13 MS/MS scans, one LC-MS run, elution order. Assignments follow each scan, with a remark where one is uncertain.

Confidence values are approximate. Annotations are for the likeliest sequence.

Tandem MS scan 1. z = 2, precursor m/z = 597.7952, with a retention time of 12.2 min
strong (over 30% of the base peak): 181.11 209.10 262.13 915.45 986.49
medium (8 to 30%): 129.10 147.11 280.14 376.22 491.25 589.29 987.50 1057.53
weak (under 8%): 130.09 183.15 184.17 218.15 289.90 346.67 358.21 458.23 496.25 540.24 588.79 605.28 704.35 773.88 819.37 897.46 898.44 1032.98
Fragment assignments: y1 147.11 | y2 218.15 | y4 376.22 | y9 915.45 | y9²⁺ 458.23 | y10 986.49 | y11 1057.53 | b2 209.10 | b3 280.14 | b6 605.28 | b8 819.37 | y1-H2O 129.10 | y1-NH3 130.09 | y4-H2O 358.21 | b3-H2O 262.13 | a2 181.11 | precursor-H2O²⁺ 588.79 | int(PNNVD) 540.24 | precursor-H2O²⁺ M+1 589.29
Interpretation: HAAPNNVDGTAK
Confidence in the match: firm, 99%
Next best: none in contention
Calculated mass: 1193.5789 Da | Error: -2.6 ppm

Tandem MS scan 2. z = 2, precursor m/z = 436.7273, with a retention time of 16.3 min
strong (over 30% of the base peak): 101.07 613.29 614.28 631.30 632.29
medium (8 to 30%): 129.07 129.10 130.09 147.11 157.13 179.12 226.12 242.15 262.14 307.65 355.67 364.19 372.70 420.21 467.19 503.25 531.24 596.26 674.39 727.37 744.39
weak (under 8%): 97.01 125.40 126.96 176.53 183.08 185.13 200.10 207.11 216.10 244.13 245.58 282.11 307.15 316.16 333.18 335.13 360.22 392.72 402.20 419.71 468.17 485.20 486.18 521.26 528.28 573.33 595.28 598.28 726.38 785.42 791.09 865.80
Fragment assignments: y1 147.11 | y2 262.14 | y3 333.18 | y4 420.21 | y5 503.25 | y6 631.30 | y6²⁺ 316.16 | y7 744.39 | y7²⁺ 372.70 | b2 129.07 | b3 242.15 | y1-H2O 129.10 | y1-NH3 130.09 | y2-H2O 244.13 | y4-H2O 402.20 | y6-H2O 613.29 | y6-NH3 614.28 | y6-H2O²⁺ 307.15 | y7-H2O 726.38 | y7-NH3 727.37 | y7-NH3²⁺ 364.19 | a2 101.07 | int(AI-CO) 157.13 | int(AI) 185.13
Interpretation: GAIQT[Dehydrated]SADK
Confidence in the match: fair, 65%
Next best: GAIQTS[Dehydrated]ADK (speculative, 20%)
The fragments leave the site open.

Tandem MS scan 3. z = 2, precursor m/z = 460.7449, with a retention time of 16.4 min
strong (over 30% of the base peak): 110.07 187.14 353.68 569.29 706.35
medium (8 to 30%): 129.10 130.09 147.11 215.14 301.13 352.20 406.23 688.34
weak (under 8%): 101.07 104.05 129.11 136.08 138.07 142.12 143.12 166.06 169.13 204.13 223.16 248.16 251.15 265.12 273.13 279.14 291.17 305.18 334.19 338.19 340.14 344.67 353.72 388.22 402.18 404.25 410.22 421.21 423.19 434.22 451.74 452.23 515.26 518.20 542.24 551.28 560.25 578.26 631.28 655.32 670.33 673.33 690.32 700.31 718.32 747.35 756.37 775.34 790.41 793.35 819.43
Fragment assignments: y1 147.11 | y2 248.16 | y3 305.18 | y4 406.23 | y5 569.29 | y6 706.35 | y6²⁺ 353.68 | y7 819.43 | y7²⁺ 410.22 | b2 215.14 | b3 352.20 | b4 515.26 | b6 673.33 | y1-H2O 129.10 | y1-NH3 130.09 | y4-H2O 388.22 | y5-H2O 551.28 | y6-H2O 688.34 | y6-H2O²⁺ 344.67 | b3-H2O 334.19 | b6-H2O 655.32 | b7-H2O 756.37 | a2 187.14 | precursor-H2O²⁺ 451.74 | precursor-NH3²⁺ 452.23 | int(IH-CO) 223.16 | int(IH) 251.15 | int(YT) 265.12 | int(HY-CO) 273.13 | int(HY) 301.13 | int(HYT) 402.18 | int(YTGT) 423.19 | immonium H 110.07 | immonium Y 136.08
Interpretation: TIHYTGTK
Confidence in the match: firm, 99%
Next best: none in contention
Calculated mass: 919.4763 Da | Error: -1.2 ppm

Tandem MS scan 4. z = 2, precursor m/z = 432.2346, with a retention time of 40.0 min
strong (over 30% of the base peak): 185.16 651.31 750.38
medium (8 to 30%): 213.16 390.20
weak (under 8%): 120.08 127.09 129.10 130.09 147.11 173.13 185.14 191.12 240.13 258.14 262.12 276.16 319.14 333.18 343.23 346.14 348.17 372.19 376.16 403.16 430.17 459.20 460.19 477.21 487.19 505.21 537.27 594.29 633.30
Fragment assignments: y1 147.11 | y2 276.16 | y3 333.18 | y4 390.20 | y5 537.27 | y6 594.29 | y7 651.31 | y8 750.38 | b2 213.16 | y1-H2O 129.10 | y1-NH3 130.09 | y2-H2O 258.14 | y4-H2O 372.19 | y7-H2O 633.30 | a2 185.16 | int(GGF) 262.12 | int(GGFG) 319.14 | immonium F 120.08
Interpretation: IVGGFGGEK
Confidence in the match: firm, 99%
Next best: none in contention
Calculated mass: 862.4549 Da | Error: -0.3 ppm

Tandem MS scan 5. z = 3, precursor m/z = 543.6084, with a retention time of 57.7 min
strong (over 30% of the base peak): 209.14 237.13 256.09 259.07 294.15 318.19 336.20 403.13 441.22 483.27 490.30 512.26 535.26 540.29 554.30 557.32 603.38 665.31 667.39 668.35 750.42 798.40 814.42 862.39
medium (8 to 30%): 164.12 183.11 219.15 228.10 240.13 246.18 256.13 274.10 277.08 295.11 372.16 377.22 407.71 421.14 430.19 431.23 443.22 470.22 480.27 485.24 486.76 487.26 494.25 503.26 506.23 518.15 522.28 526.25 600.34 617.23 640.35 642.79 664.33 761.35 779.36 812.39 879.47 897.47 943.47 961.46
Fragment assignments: y2 246.18 | y6 664.33 | y7 779.36 | y8 862.39 | y9 961.46 | b2 237.13 | b3 336.20 | b4 483.27 | b5 540.29 | b6 668.35 | b12²⁺ 642.79 | y6-CH4SO 600.34 | y7-H2O 761.35 | y8-CH4SO 798.40 | y9-CH4SO 897.47 | b3-H2O 318.19 | b5-H2O 522.28 | a2 209.14 | a6 640.35 | int(T[Dehydrated]DG) 256.09 | int(T[Dehydrated]DGM[Oxidation]) 403.13
Interpretation: HVVFGQVT[Dehydrated]DGM[Oxidation]DVVK
Confidence in the match: fair, 80%
Next best: HVVFGQVTD[Dehydrated]GM[Oxidation]DVVK (speculative, 10%)
The fragments leave the site open.

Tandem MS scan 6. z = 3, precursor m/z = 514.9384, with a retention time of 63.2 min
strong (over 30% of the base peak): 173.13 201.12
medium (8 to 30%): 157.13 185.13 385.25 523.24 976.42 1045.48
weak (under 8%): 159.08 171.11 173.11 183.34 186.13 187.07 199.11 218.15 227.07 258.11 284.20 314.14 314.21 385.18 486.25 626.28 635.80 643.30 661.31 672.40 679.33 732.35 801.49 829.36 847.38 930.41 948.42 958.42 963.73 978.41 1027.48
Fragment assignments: y2 218.15 | y7 661.31 | y8 732.35 | y9 847.38 | y10 948.42 | y11 1045.48 | y11²⁺ 523.24 | b2 201.12 | b3 314.21 | b4 385.25 | y7-H2O 643.30 | y9-H2O 829.36 | y10-H2O 930.41 | y11-H2O 1027.48 | a2 173.13 | int(IA-CO) 157.13 | int(AS) 159.08 | int(PT-CO) 171.11 | int(IA) 185.13 | int(DA) 187.07 | int(PT) 199.11 | int(VIA) 284.20 | int(PTD) 314.14
Interpretation: TVIAIPTDASSGT[Dehydrated]EAK
Confidence in the match: speculative, 30%
Next best: TVIAIPTDASSGTE[Dehydrated]AK (speculative, 15%); TVIAIPTDAS[Dehydrated]SGTEAK (speculative, 15%); TVIAIPTDASS[Dehydrated]GTEAK (speculative, 15%)
The fragments leave the site open.

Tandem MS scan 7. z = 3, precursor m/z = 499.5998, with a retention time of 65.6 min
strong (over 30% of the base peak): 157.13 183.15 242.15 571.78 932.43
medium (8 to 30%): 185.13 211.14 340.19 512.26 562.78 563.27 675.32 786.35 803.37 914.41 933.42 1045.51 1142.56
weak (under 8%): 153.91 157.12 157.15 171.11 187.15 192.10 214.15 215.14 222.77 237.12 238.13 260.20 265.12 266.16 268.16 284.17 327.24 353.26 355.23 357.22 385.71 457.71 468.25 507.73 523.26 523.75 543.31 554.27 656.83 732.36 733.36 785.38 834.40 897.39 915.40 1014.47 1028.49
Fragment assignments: y2 284.17 | y5 512.26 | y6 675.32 | y7 803.37 | y8 932.43 | y9 1045.51 | y9²⁺ 523.26 | y10 1142.56 | y10²⁺ 571.78 | y12²⁺ 656.83 | b2 185.13 | b3 242.15 | b4 355.23 | y2-H2O 266.16 | y7-NH3 786.35 | y8-H2O 914.41 | y8-NH3 915.40 | y8-H2O²⁺ 457.71 | y9-NH3 1028.49 | y10-H2O²⁺ 562.78 | y10-NH3²⁺ 563.27 | a2 157.13 | a3 214.15 | a4 327.24 | int(LG) 171.11 | int(LP-CO) 183.15 | int(LP) 211.14 | int(GLP) 268.16 | int(PLE) 340.19 | int(PLEQ) 468.25
Interpretation: ALGLPLEQYGGNHK
Confidence in the match: firm, 99%
Next best: none in contention
Calculated mass: 1495.7783 Da | Error: -0.5 ppm

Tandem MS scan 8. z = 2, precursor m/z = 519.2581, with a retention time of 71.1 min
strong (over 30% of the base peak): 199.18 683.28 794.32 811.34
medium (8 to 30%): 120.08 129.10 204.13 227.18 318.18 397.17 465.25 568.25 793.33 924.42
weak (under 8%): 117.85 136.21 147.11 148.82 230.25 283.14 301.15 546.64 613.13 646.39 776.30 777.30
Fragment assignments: y1 147.11 | y2 204.13 | y3 318.18 | y4 465.25 | y5 568.25 | y6 683.28 | y7 811.34 | y8 924.42 | b2 227.18 | y1-H2O 129.10 | y3-NH3 301.15 | y7-H2O 793.33 | y7-NH3 794.32 | y7-H2O²⁺ 397.17 | a2 199.18 | immonium F 120.08
Interpretation: LLQDCFNGK
Confidence in the match: firm, 99%
Next best: none in contention
Calculated mass: 1036.5012 Da | Error: +0.5 ppm

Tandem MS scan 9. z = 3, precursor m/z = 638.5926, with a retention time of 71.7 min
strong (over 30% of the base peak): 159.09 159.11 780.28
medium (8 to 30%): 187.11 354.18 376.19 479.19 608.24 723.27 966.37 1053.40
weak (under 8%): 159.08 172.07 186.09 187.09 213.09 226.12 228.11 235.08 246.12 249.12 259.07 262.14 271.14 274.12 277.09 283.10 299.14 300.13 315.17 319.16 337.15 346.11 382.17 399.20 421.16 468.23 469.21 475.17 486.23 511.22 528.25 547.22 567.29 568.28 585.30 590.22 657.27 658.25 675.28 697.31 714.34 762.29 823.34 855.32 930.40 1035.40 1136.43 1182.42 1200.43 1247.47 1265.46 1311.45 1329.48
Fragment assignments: y2 262.14 | y3 319.16 | y4 376.19 | y5 479.19 | y6 608.24 | y7 723.27 | y8 780.28 | y9 966.37 | y10 1053.40 | y11 1200.43 | y12 1329.48 | b2 187.11 | b3 315.17 | b5 486.23 | b6 585.30 | b7 714.34 | y6-H2O 590.22 | y8-H2O 762.29 | y9-NH3²⁺ 475.17 | y10-H2O 1035.40 | y11-H2O 1182.42 | y12-H2O 1311.45 | y16-H2O²⁺ 855.32 | b4-H2O 354.18 | b5-H2O 468.23 | b5-NH3 469.21 | b6-H2O 567.29 | b6-NH3 568.28 | b7-NH3 697.31 | b9-H2O 930.40 | a2 159.11 | int(GN) 172.07 | int(QG) 186.09 | int(M[Oxidation]S) 235.08 | int(SW-CO) 246.12 | int(EM[Oxidation]-H2O) 259.07 | int(GNV) 271.14 | int(SW) 274.12 | int(EM[Oxidation]) 277.09 | int(QGN) 300.13 | int(VQGN) 399.20 | int(M[Oxidation]SW) 421.16 | immonium W 159.09
Interpretation: SVQGNVEM[Oxidation]SWGDECGGDK
Confidence in the match: firm, 99%
Next best: none in contention
Calculated mass: 1912.7567 Da | Error: -0.4 ppm

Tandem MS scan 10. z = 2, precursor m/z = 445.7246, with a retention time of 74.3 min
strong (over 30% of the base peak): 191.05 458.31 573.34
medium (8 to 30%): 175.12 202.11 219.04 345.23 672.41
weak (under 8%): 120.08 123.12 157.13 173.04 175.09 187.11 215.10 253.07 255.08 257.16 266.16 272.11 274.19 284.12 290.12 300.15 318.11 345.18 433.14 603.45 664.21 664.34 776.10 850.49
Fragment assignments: y1 175.12 | y2 274.19 | y3 345.23 | y4 458.31 | y5 573.34 | y6 672.41 | b2 219.04 | b3 318.11 | b4 433.14 | y2-NH3 257.16 | a2 191.05 | a3 290.12 | int(VD-CO) 187.11 | int(VD) 215.10 | int(DLA) 300.15
Interpretation: DCVDLAVR
Confidence in the match: firm, 99%
Next best: none in contention
Calculated mass: 889.4328 Da | Error: +2.1 ppm

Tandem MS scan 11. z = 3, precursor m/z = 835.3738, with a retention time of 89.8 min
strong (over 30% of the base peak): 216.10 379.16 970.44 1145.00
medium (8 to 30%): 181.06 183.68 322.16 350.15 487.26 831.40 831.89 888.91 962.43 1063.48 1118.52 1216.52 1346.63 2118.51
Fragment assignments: y4 487.26 | y9 1118.52 | y11 1346.63 | y14²⁺ 831.40 | y15²⁺ 888.91 | y16²⁺ 970.44 | y17²⁺ 1063.48 | y18²⁺ 1145.00 | b2 216.10 | b3 379.16 | y10-NH3 1216.52 | int(YW-CO) 322.16 | int(YW) 350.15
Interpretation: SQYWYN[Deamidated]SDILDM[Oxidation]DVRNPENK
Confidence in the match: fair, 80%
Next best: none in contention

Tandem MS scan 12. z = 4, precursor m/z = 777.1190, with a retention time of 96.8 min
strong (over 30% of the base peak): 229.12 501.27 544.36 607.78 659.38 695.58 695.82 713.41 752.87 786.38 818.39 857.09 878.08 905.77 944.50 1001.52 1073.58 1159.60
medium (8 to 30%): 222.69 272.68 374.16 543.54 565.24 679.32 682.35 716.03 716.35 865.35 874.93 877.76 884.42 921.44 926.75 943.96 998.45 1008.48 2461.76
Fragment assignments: y4 544.36 | y4²⁺ 272.68 | y5 659.38 | y9 1001.52 | y9²⁺ 501.27 | y11 1159.60 | y15²⁺ 818.39 | y16²⁺ 874.93 | y24³⁺ 926.75 | b2 229.12 | b7 865.35 | b11²⁺ 679.32 | y15-CH4SO²⁺ 786.38
Interpretation: IDVMM[Dioxidation]QDLLEHIAM[Oxidation]EESAGGDLDQLRK
Confidence in the match: speculative, 20%
Next best: IDVM[Dioxidation]MQDLLEHIAM[Oxidation]EESAGGDLDQLRK (speculative, 20%)
The fragments leave the site open.

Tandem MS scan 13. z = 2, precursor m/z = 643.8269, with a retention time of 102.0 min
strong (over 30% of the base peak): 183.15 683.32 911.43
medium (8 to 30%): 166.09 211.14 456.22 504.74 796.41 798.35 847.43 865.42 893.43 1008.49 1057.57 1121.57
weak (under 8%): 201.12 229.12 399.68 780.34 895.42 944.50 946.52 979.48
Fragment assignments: y1 166.09 | b2 229.12 | b6 683.32 | b7 796.41 | b8 911.43 | b8²⁺ 456.22 | b9 1008.49 | b9²⁺ 504.74 | b10 1121.57 | b8-CH4SO 847.43 | b8-H2O 893.43 | b10-CH4SO 1057.57 | a2 201.12 | int(PI-CO) 183.15 | int(PI) 211.14
Interpretation: IDGLHM[Oxidation]IDPIF
Confidence in the match: good, 95%
Next best: none in contention
Calculated mass: 1285.6377 Da | Error: +1.2 ppm

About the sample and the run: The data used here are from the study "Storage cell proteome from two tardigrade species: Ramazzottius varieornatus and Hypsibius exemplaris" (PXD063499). Species in the dataset: Ramazzottius varieornatus and Hypsibius exemplaris. Recorded for this sample: material: storage cells; treatment: starved 48 h. The protein sample was treated with trypsin for digestion. MS/MS on Orbitrap Exploris 480, fragmentation by HCD.